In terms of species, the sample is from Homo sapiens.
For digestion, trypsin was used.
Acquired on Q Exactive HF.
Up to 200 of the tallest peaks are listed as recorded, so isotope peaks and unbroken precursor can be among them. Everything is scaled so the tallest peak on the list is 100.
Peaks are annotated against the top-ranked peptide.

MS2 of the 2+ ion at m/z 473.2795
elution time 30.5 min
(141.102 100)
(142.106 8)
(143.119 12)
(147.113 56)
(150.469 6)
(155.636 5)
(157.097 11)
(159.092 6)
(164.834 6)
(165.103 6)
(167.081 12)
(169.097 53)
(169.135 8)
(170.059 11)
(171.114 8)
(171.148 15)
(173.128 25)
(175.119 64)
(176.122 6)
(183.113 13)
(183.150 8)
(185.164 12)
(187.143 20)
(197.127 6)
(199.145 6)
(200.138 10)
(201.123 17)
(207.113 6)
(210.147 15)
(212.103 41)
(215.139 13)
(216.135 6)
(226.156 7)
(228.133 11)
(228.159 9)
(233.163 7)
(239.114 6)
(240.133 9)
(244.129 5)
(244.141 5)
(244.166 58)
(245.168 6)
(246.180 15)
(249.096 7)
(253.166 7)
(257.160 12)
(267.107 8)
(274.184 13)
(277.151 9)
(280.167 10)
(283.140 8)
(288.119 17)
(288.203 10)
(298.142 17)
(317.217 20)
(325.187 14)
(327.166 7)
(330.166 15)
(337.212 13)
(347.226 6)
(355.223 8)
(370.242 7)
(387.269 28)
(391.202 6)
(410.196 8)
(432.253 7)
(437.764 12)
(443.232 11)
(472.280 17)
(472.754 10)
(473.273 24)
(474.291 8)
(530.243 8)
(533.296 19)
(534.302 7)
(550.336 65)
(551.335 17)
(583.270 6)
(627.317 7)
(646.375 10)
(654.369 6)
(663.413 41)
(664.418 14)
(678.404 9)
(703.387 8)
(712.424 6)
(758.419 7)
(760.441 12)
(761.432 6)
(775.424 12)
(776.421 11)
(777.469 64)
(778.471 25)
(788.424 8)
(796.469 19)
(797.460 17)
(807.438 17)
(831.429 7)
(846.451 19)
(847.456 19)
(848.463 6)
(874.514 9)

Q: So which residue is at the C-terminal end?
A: R (arginine).

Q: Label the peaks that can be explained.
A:
mz,ion
175.119,y1+
274.184,y2+
387.269,y3+
550.336,y4+
663.413,y5+
777.469,y6+
874.514,y7+
437.764,y7++
169.097,b2+
283.140,b3+
257.160,y2-NH3+
370.242,y3-NH3+
760.441,y6-NH3+
654.369,b6-H2O+
141.102,a2+
325.187,int. PNI
142.106,a2+ M+1
176.122,y1+ M+1
551.335,y4+ M+1
664.418,y5+ M+1
778.471,y6+ M+1

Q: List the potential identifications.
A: APNIYLVR
Confidence: 0.99

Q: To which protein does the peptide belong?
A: Synaptophysin-like protein 1 (SYPL1, Q16563), residues 2 to 9.

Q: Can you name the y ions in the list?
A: y1, y2, y3, y4, y5, y6 and y7.

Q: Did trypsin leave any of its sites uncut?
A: No, none.

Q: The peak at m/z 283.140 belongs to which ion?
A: Peak m/z 283.140 -> b3+: the first 3 residues (APN), charge 1+.